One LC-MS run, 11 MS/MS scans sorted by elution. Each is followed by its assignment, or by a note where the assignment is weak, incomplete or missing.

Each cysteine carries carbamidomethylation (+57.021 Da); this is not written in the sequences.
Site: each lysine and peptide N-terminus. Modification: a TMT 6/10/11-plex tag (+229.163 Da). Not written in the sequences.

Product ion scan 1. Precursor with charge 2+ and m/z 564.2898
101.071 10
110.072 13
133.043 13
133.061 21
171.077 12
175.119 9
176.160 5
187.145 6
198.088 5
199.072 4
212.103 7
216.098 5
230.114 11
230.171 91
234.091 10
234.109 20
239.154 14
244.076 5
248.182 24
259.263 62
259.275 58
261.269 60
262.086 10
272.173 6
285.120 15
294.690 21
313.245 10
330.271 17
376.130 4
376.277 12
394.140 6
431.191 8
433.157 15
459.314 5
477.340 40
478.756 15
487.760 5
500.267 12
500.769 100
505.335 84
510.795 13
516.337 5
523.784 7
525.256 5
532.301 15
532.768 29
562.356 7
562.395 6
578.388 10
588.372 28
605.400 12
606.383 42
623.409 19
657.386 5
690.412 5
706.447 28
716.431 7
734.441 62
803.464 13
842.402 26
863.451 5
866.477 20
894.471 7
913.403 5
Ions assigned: none
First choice: no peptide assigned

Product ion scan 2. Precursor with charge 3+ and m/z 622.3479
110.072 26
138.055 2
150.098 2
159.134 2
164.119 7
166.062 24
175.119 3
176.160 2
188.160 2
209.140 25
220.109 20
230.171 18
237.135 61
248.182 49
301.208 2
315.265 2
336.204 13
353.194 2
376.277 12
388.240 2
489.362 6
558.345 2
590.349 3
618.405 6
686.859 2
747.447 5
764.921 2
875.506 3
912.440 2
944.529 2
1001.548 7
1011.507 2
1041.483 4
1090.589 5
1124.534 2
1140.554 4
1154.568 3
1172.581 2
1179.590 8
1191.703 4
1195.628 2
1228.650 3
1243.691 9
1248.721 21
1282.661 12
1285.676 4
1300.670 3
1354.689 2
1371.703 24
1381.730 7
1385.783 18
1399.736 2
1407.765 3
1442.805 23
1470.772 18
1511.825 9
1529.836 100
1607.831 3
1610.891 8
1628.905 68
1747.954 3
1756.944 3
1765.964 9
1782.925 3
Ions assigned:
  376.277 y1 +K
  489.362 y2 +L
  618.405 y3 +E
  747.447 y4 +E
  875.506 y5 +Q
  1300.670 y10
  1399.736 y11 +V
  944.529 y6-H2O
  1001.548 y7-H2O
  1195.628 y9-H2O
  1282.661 y10-H2O
  1381.730 y11-H2O
  110.072 immonium H
  230.171 whole tag
First choice: VHVSGHGSQEELK
How sure: very likely, 90%
PTMs: only the fixed ones
Molecular formula: C75[13C]8H135N21[15N]2O25
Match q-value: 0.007
Species: Bacillus subtilis

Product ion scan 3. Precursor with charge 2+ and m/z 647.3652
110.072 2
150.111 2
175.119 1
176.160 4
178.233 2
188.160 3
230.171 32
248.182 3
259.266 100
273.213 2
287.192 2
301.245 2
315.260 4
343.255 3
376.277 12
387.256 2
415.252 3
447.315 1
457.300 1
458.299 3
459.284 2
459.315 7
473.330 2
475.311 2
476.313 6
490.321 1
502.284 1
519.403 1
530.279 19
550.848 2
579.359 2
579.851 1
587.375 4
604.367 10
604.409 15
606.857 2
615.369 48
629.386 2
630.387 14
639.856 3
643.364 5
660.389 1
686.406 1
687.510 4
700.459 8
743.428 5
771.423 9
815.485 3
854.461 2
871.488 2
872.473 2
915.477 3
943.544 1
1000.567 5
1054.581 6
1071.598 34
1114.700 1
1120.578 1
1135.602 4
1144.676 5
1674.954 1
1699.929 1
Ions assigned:
  376.277 y1 +K
  530.279 b3 +EGN
  643.364 b4 +I
  771.423 b5 +Q
  459.315 y2-CH4SO
  587.375 y3-CH4SO
  700.459 y4-CH4SO
  854.461 b6-CH4SO
  502.284 a3
  615.369 a4
  743.428 a5
  230.171 whole tag
First choice: EGNIQM(ox)K
How sure: toss-up, 55%

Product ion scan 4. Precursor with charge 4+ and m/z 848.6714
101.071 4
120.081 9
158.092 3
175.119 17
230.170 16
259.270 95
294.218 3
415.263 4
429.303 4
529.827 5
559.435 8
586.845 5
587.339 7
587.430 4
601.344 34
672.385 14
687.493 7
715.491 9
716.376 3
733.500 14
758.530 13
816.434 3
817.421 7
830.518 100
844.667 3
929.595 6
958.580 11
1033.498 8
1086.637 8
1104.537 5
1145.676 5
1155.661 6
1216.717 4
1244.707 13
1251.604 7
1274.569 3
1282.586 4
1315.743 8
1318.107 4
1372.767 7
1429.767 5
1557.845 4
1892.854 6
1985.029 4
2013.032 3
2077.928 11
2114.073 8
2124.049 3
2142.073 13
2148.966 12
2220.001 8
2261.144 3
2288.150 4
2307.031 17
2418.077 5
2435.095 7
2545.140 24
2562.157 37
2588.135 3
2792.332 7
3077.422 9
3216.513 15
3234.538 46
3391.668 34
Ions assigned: none
First choice: no peptide assigned

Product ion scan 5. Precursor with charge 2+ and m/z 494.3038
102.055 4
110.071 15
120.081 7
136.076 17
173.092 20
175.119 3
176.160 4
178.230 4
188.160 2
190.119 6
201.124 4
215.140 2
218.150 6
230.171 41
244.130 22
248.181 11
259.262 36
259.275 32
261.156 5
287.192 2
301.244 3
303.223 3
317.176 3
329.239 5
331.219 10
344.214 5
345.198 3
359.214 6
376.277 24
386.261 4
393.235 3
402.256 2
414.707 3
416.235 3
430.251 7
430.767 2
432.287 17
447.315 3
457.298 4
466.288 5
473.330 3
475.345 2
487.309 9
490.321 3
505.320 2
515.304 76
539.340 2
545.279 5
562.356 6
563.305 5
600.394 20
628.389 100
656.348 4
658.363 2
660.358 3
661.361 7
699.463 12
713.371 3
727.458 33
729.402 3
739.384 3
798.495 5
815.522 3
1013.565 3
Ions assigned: none
First choice: no confident match

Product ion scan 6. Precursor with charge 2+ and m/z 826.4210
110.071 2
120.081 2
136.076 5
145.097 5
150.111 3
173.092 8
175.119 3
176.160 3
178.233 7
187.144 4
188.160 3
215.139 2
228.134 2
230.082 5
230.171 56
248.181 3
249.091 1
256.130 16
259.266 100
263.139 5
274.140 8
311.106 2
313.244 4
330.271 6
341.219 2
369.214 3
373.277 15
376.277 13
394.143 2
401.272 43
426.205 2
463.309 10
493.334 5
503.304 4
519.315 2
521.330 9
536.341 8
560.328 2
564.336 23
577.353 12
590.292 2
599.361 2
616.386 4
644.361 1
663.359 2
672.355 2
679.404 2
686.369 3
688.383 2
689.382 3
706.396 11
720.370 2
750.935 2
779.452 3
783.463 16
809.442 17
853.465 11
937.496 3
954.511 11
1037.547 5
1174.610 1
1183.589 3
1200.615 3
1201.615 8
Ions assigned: none
First choice: no reliable match

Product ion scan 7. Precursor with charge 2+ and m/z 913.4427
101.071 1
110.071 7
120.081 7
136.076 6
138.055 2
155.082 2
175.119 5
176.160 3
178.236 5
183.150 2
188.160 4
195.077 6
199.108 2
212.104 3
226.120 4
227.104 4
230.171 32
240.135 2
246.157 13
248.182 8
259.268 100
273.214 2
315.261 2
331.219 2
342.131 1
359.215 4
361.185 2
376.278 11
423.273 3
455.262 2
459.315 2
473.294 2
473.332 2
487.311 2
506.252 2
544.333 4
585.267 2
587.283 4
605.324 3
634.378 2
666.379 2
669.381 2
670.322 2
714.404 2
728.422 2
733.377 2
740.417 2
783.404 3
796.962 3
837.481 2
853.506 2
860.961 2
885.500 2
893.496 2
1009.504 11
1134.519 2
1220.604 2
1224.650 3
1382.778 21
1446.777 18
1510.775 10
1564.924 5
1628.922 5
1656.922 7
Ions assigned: none
First choice: unknown

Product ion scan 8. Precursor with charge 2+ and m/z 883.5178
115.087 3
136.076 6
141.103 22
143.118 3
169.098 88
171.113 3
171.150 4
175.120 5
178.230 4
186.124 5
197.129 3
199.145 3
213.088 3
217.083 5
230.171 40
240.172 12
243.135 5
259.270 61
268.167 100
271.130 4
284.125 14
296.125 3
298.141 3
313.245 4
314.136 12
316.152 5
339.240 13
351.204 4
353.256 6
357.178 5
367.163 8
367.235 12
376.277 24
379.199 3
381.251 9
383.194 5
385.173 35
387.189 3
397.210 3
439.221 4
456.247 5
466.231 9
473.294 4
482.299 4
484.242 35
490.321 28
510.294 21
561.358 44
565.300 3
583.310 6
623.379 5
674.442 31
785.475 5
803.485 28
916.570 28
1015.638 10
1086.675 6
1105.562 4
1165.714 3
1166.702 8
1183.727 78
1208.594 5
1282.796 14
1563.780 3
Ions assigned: none
First choice: unassigned

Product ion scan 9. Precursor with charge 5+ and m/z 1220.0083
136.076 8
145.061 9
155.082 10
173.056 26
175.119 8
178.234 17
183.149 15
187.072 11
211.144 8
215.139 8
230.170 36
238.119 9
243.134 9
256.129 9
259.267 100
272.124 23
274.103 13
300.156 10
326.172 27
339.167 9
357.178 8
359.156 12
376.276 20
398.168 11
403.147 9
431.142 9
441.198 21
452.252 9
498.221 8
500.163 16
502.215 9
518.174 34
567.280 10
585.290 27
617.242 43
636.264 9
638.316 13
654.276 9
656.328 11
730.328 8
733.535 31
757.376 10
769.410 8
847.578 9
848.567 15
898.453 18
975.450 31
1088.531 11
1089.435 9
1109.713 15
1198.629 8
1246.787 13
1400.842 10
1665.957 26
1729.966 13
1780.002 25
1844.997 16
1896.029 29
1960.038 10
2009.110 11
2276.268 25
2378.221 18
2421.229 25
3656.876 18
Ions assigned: none
First choice: none found

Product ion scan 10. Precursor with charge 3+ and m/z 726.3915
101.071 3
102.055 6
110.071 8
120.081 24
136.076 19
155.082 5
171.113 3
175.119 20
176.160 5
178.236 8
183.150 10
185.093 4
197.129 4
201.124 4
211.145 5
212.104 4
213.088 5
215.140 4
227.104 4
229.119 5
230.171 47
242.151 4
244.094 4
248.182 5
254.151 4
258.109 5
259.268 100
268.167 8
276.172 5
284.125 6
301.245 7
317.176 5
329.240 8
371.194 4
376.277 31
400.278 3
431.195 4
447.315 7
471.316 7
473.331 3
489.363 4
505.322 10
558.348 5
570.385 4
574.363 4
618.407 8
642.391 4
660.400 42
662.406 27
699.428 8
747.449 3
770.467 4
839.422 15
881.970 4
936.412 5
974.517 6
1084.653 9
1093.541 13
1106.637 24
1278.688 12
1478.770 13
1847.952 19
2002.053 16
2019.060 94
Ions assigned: none
First choice: none found

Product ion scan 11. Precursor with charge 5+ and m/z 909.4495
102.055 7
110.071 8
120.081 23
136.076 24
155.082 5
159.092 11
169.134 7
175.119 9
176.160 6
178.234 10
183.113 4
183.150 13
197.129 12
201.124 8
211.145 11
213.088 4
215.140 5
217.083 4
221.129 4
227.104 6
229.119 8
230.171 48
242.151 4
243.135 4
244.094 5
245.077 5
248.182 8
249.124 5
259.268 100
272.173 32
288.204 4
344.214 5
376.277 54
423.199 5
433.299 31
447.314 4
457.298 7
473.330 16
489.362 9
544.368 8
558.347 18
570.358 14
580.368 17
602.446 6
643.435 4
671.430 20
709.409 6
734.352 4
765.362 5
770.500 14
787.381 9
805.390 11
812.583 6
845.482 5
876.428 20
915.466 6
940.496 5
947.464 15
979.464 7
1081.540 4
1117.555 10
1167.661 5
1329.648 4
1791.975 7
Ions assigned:
  376.277 y1 +K
  433.299 y2 +G
  570.358 y3 +H
  947.464 b5
  1117.555 b7 +AV
  102.055 immonium E
  110.071 immonium H
  120.081 immonium F
  136.076 immonium Y
  230.171 whole tag
First choice: M(ox)LFYM(ox)AVRYEGDDGYPDLELNDKTGNGSAPYHGK
How sure: toss-up, 60%

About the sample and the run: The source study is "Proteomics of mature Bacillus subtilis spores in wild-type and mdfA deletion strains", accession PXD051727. The sample was prepared from Bacillus subtilis PY79. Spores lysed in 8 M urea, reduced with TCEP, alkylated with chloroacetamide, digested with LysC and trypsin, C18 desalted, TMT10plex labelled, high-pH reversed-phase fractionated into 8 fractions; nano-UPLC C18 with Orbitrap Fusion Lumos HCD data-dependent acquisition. Experimental condition: strain: PY79; material: mature spores; extract: high pH reversed-phase peptide fraction; fraction: 3. The enzyme used for digestion was trypsin.